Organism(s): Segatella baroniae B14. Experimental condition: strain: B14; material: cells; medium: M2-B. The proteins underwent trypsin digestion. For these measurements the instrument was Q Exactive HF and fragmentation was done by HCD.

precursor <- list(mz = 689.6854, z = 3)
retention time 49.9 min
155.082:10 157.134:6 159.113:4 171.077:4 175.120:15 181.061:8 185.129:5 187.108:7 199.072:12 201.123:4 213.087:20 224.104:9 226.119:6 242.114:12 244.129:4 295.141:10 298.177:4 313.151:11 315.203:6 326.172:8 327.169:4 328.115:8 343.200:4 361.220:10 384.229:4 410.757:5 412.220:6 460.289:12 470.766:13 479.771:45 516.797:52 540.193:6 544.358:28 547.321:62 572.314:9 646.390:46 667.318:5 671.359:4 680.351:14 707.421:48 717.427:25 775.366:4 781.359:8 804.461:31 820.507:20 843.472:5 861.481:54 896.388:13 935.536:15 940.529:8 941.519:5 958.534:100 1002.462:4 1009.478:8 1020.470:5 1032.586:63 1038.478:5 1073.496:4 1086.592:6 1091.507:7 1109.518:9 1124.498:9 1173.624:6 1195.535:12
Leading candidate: VSGVTTM[Oxidation]TTSGAPGSAVSVSVR (confidence 99%)
Modified residues: oxidation on M7
Formula: C84H147N25O33S
Precursor error: +1.4 ppm
From protein: TonB-dependent receptor, plug (PBR_0363, D8DY14)
Measured neutral mass: 2066.034 Da
Stretches of unproven order: V1-S2, T5-T9, S20-V21
Peak identities:
155.08 int PG
159.11 a2
175.12 y1
187.11 b2
201.12 int VT
224.10 int PGS-H2O
226.12 b3-H2O
242.11 int PGS
244.13 b3
313.15 int SGAP
315.20 a4
343.20 b4
361.22 y3
412.22 int PGSAV
460.29 y4
470.77 y10-H2O^2+
479.77 y10^2+
547.32 y5
646.39 y6
717.43 y7
775.37 b8-H2O
804.46 y8
843.47 y9-H2O
861.48 y9
940.53 y10-H2O
958.53 y10
1020.47 b11-H2O
1038.48 b11
1086.59 y12
1091.51 b12-H2O
1109.52 b12
1173.62 y13
Looks chimeric with: ALADLDNYNTNR (2+), giving b2 185.13, y5 667.32, y6 781.36, y7 896.39, y8 1009.48, y9 1124.50, y10 1195.54